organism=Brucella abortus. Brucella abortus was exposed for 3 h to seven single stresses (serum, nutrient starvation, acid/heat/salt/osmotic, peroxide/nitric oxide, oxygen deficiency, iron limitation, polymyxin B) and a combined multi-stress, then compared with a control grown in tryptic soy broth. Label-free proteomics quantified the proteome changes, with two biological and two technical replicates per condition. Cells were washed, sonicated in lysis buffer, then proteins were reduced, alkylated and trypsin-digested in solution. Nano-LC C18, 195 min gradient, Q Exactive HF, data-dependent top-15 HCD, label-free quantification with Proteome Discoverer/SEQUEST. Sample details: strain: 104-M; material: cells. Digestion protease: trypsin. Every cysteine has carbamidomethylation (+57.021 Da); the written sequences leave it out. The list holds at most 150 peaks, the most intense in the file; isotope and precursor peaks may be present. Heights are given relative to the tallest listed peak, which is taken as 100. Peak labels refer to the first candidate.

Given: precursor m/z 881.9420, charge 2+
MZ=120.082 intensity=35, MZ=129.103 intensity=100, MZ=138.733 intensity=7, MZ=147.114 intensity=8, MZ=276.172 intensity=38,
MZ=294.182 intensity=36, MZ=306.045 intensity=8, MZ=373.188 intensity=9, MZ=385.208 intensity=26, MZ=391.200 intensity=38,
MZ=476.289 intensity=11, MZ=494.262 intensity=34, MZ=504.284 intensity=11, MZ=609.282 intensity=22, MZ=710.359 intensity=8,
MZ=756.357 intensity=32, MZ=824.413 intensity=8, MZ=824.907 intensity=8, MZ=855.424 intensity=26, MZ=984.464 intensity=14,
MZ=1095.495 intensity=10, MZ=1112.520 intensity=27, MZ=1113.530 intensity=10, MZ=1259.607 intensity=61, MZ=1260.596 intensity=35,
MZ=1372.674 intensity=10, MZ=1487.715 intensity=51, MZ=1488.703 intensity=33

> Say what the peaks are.
120.08 → imm F
129.10 → y1-H2O
147.11 → y1
276.17 → b2
294.18 → y2
373.19 → b3-H2O
391.20 → b3
476.29 → a4
494.26 → y4
504.28 → b4
609.28 → y5
756.36 → y6
855.42 → y7
984.46 → y8
1095.50 → y9-NH3
1112.52 → y9
1113.53 → y9 M+1
1259.61 → y10
1372.67 → y11
1487.72 → y12

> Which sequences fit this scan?
FKDIFQEVFDAEFK - 0.99